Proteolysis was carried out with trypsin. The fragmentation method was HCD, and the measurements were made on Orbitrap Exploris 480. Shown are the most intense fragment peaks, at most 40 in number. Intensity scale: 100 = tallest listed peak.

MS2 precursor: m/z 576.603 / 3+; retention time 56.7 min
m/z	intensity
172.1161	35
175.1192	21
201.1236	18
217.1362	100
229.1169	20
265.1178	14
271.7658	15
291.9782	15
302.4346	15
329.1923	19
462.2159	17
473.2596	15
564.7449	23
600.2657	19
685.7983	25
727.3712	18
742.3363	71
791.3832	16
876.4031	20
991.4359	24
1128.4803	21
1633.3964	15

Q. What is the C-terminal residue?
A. R (arginine).

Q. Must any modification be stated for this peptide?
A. The answer is no.

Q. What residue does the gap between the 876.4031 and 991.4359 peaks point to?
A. Here the gap is 115.0328, a match for aspartate (D) with its residue mass of 115.0269.

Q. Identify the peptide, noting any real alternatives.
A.
- MILGNAHDNSEELER	high, 99%

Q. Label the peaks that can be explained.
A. 175.1192 y1, 217.1362 a2, 564.7449 y9(2+), 600.2657 y10(2+), 685.7983 y12(2+), 742.3363 y13(2+), 876.4031 y7, 991.4359 y8, 1128.4803 y9

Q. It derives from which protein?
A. Serine/threonine-protein phosphatase 6 regulatory ankyrin repeat subunit B (Ankrd44, B2RXR6), residues 488 to 502.

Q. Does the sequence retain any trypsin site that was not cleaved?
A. No site was missed.